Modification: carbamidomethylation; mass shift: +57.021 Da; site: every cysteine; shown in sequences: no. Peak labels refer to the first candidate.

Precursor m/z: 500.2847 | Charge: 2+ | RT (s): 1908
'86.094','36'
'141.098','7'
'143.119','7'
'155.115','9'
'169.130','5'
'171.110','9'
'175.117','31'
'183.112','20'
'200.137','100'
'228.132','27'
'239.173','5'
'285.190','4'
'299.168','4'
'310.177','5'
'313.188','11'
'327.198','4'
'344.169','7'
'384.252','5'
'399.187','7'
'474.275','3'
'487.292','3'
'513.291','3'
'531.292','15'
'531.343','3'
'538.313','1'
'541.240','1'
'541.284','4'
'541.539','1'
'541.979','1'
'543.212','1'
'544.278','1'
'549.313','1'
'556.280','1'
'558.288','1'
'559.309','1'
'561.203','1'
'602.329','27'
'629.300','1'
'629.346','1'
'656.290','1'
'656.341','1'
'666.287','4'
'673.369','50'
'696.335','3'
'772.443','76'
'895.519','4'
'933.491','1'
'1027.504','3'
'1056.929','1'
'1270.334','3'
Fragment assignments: y1+ +R 175.117; y4+ +LAD 474.275; y5+ +G 531.292; y6+ +A 602.329; y7+ +A 673.369; y8+ +V 772.443; b2+ +NI 228.132; b3+ +V 327.198; y3-NH3+ 344.169; y5-H2O+ 513.291; y7-NH3+ 656.341; b3-NH3+ 310.177; a2+ 200.137; int VAAG 299.168; int AAGL 313.188; immonium L/I 86.094
Ranking:
* NIVAAGLADR, 99%
Modified residues: none
Molecular formula: C42H74N14O14
Monoisotopic mass: 998.5509 Da
Intensity explained: 76%
Cleavages seen: 6 of 9
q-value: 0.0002

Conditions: Cleavage enzyme: trypsin.